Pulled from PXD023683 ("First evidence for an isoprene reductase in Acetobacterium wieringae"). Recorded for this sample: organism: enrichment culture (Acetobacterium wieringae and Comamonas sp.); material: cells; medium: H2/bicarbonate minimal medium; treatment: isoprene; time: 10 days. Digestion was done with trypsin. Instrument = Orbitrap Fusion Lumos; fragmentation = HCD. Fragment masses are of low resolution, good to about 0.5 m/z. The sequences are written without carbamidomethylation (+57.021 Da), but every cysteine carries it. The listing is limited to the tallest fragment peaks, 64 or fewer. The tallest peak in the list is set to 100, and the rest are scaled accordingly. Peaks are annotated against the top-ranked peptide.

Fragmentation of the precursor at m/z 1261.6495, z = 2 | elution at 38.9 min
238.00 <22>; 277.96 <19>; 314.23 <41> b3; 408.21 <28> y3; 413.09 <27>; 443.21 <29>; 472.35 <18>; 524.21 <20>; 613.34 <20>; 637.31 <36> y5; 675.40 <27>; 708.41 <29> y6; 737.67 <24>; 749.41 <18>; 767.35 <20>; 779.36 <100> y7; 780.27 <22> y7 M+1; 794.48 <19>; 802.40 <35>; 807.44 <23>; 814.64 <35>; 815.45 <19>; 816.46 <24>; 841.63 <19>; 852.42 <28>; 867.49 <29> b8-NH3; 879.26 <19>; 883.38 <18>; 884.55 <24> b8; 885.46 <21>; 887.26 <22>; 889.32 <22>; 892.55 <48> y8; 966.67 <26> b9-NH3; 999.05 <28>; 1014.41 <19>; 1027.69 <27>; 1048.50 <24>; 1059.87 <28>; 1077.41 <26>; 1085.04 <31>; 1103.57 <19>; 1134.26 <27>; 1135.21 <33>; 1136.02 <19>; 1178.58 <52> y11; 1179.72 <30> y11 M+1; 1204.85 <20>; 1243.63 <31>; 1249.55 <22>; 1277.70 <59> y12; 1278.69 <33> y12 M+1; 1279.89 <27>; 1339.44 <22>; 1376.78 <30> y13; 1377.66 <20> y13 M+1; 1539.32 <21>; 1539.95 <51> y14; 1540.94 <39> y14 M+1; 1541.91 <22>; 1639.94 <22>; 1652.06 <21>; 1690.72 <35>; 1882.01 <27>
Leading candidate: TVIVNDNQVYVVTNAIAANDFNK, probability 99%
PTMs: none
Monoisotopic mass: 2521.2813 Da
Precursor error: +1.3 ppm
Observed mass: 2521.284 Da
Order not fixed by the main ion series: T1-I3, V4-Q8, T13-A15, N19-D20, F21-K23